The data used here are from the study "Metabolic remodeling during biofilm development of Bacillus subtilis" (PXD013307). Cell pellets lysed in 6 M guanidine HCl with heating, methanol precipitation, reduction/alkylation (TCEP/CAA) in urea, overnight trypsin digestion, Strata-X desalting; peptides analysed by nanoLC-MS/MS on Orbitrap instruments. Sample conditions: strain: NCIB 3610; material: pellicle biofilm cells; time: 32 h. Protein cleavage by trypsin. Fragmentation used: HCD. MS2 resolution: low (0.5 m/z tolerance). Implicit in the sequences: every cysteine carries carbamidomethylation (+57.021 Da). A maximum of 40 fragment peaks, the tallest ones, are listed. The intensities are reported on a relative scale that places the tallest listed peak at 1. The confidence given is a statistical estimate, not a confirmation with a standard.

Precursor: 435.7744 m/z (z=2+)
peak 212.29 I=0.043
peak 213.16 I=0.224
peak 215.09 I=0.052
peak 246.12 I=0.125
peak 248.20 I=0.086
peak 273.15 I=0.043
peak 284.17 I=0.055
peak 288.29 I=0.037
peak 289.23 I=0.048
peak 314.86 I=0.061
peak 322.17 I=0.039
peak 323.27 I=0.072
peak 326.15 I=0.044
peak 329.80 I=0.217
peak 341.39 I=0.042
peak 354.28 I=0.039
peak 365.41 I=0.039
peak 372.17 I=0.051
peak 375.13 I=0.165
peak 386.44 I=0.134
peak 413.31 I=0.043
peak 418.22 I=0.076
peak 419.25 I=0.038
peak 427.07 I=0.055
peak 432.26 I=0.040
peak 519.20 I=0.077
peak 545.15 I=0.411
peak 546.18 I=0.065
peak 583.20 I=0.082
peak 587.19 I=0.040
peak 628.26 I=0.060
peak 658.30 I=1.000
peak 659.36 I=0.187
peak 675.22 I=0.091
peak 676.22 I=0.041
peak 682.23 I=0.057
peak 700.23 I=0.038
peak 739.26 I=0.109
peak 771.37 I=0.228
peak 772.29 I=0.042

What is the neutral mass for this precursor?
Result 869.534 Da; calc: (m/z − 1.00728) × 2.

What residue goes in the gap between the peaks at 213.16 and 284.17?
Observed difference: 71.01. Matching residue: alanine (A). Residue mass: 71.04.

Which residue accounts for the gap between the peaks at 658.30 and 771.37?
That is a gap of 113.07, so it matches leucine or isoleucine (L/I) (residue mass 113.08).

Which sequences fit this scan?
VIAIGEIR (good)

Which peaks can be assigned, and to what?
213.16 is b2; 284.17 is b3; 329.80 is y6^2; 386.44 is y7^2; 583.20 is b6; 587.19 is y5; 658.30 is y6; 659.36 is y6+i; 771.37 is y7; 772.29 is y7+i

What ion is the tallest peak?
Peak at m/z 658.30, assigned y6: the last 6 residues (AIGEIR), charge 1+.

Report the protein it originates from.
DNA-3-methyladenine glycosylase (alkA, P37878), residues 46 to 53.

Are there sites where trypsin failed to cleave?
The peptide contains none.